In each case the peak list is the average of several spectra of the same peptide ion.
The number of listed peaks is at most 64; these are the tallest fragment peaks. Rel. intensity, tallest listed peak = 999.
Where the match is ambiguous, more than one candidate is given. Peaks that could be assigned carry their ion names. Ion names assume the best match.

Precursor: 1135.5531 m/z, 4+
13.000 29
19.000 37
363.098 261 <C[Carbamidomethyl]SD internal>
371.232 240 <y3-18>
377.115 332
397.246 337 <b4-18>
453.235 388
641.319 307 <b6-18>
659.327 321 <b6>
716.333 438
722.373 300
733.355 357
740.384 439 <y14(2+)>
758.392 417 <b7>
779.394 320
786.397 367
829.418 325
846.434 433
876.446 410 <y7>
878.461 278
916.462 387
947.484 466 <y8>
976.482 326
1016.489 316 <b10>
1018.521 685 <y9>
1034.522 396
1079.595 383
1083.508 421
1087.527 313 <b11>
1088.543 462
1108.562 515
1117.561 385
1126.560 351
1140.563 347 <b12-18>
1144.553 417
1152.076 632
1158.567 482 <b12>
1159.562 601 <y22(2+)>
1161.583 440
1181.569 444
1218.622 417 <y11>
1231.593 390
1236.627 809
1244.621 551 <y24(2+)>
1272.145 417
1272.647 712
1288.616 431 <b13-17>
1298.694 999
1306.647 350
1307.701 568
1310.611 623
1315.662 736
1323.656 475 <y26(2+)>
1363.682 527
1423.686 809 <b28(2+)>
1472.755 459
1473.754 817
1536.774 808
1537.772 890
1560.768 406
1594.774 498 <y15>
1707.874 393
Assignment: TVTIEDVGNSAAFLC[Carbamidomethyl]SDLSAGISGEVVH[Oxidation]VDGGFSIAAMNELELK
Confidence in the match: 0.60
Not ruled out: TVTIEDVGNSAAFLC[Carbamidomethyl]SDLSAGISGEVVHVDGGFSIAAM[Oxidation]NELELK 0.30
The site of the modification is ambiguous.
Protein: Enoyl-[acyl-carrier-protein] reductase [NADH] FabI (fabI, P0AEK4)
Location: 219-262
Taxon: Escherichia coli

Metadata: Sample from Escherichia coli. Spectra were acquired by HCD fragmentation.